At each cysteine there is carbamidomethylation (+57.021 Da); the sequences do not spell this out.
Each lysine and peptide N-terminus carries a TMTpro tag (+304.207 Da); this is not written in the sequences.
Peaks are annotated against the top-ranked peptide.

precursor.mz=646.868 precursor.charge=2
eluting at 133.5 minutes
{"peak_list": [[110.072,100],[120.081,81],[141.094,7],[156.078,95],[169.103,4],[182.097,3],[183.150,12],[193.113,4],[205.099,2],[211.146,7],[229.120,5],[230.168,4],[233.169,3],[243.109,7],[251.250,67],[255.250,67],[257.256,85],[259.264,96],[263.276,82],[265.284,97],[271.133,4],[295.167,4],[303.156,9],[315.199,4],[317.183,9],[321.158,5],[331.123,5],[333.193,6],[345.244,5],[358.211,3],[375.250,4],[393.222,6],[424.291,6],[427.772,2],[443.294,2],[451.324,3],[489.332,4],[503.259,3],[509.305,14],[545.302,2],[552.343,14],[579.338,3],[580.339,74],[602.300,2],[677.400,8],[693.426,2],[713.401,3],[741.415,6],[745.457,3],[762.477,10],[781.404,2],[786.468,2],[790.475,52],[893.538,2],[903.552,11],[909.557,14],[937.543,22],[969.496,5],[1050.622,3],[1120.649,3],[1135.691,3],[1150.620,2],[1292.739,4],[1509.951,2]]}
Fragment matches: 156.078 y(1) +H, 243.109 y(2) +S, 503.259 y(4) +FL, 713.401 y(6) +PL, 509.305 b(2) +FG, 580.339 b(3) +A, 677.400 b(4) +P, 790.475 b(5) +L, 937.543 b(6) +F, 1050.622 b(7) +L, 424.291 a(1), 552.343 a(3), 762.477 a(5), 1292.739 precursor, 183.150 internal-PL-CO, 211.146 internal-PL, 358.211 internal-PLF, 110.072 immonium H, 120.081 immonium F
Rank 1: FGAPLFLSH
Certainty: very high, 99%
Not ruled out: none close
Mods: only the fixed ones
Theoretical neutral mass: 1291.7249 Da
Share of listed intensity explained: 44%
Observed mass: 1291.721 Da

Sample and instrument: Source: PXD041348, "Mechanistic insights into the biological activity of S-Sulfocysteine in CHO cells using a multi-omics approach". The sample originates from Cricetulus griseus. Recorded for this sample: run type: fraction series; strain: CHO-K1 GS; material: cells; extract: tryptic peptides, high pH reversed-phase fraction; fraction: fraction 4. Proteolysis: trypsin. The instrument in this experiment was timsTOF Pro.